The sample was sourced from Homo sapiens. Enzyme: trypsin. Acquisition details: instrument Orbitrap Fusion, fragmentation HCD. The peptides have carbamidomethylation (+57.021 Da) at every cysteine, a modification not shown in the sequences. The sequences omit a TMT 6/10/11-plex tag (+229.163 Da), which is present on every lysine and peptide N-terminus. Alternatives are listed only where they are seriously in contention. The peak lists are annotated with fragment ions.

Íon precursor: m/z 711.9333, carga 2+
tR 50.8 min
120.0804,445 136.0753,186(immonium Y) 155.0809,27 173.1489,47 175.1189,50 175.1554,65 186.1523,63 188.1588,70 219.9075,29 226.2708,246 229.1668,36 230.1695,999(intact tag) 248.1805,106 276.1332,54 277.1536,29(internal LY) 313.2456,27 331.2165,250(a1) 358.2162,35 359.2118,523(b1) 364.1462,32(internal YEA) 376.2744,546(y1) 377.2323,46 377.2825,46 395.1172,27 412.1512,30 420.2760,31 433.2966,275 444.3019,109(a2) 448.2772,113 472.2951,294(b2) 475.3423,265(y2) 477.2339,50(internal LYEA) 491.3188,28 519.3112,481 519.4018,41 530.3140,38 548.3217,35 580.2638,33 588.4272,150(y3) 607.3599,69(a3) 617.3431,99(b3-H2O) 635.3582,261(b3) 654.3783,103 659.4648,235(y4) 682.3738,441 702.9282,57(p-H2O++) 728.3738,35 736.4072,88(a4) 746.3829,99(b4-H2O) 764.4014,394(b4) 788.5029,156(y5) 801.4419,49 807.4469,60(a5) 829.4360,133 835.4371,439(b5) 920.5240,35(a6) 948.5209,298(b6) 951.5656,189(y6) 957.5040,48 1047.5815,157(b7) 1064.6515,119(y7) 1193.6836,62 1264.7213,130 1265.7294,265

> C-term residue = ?
K (lysine).

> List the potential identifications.
ELYEALVK
Probability: 99%

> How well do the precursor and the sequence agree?
Error in ppm: -1.1 (calculated m/z 711.9341).

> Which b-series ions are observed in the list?
b1, b2, b3, b4, b5, b6 and b7.